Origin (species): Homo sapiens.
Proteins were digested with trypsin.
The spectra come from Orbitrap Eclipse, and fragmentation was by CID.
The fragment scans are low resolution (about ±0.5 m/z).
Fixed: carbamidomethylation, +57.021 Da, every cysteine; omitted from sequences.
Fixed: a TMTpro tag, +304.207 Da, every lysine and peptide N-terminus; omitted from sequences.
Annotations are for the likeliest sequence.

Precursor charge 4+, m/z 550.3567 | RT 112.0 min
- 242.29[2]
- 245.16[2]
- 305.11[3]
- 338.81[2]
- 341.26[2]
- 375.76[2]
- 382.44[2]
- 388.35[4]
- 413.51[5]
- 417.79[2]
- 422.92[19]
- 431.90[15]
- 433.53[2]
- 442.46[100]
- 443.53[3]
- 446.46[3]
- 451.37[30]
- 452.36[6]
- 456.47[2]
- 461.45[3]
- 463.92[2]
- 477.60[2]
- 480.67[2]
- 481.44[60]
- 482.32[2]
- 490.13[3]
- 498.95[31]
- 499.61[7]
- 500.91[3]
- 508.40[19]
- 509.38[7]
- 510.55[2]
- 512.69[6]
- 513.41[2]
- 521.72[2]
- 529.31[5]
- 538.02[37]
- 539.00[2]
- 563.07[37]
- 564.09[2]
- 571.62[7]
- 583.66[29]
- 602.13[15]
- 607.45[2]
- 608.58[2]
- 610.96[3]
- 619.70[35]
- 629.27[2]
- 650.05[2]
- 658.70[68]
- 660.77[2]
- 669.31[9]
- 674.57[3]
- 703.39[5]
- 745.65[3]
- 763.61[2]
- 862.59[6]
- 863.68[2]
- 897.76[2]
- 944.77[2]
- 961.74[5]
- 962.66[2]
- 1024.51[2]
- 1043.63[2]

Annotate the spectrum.
y1 451.37; y2++ 442.46; y3++ 498.95; y4++ 563.07; y6++ 669.31; y8+++ 508.40; b6 862.59; b6++ 431.90; b7 961.74; b7++ 481.44; b8++ 538.02; b9++ 602.13; b10++ 658.70; b6-H2O++ 422.92; y5++ or b3 619.70; y1 isotope 452.36; b6 isotope 863.68; b7 isotope 962.66

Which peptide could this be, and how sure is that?
#1 SNLGSVVLQLKK (confidence 0.99)

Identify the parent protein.
ATP-dependent RNA helicase DHX15 (DHX15, O43143), residues 505 to 516.

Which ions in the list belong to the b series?
b6, b7, b8, b9 and b10.

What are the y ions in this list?
y1, y2, y3, y4, y6 and y8.